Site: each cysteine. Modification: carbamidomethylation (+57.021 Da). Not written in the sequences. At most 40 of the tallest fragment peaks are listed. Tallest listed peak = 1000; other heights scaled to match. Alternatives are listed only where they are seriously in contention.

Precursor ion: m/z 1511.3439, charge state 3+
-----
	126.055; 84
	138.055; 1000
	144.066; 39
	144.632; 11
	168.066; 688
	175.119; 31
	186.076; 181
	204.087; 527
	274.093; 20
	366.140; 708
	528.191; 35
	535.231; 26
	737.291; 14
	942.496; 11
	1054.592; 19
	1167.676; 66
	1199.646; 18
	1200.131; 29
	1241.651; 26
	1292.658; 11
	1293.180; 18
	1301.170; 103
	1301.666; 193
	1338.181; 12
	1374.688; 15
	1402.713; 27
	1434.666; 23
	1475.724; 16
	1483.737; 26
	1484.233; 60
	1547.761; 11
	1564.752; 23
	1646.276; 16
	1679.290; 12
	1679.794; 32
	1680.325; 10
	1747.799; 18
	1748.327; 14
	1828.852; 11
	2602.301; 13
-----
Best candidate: KIESINQQLLPLGNISDNMDR, glycosylated (about 2134 Da of glycan, composition uncertain)
Chance of being right: 0.90
Observed mass: 4531.010 Da
Assignments:
mz,ion
138.055,HexNAc fragment
366.140,HexHexNAc
168.066,HexNAc-2H2O
204.087,HexNAc
1301.666,Y1++ iso1
186.076,HexNAc-H2O
1301.170,Y1++
1167.676,b10+
1484.233,Y3++ iso1
144.066,HexNAc fragment
528.191,Hex2HexNAc
175.119,y1+
1402.713,Y2++
535.231,y4+
1483.737,Y3++
1564.752,Y4++
1054.592,b9+
1475.724,Y2+Fuc++
737.291,y6+

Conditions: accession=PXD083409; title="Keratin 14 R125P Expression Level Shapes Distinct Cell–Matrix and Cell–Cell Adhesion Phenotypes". Organism(s): Homo sapiens. Sample details: material: integrin adhesion complexes from keratinocytes; time: 72 h culture; extract: DTBP-crosslinked integrin adhesion complex isolation, in-gel trypsin digestion. The digesting enzyme was trypsin. Spectrometer: Q Exactive HF.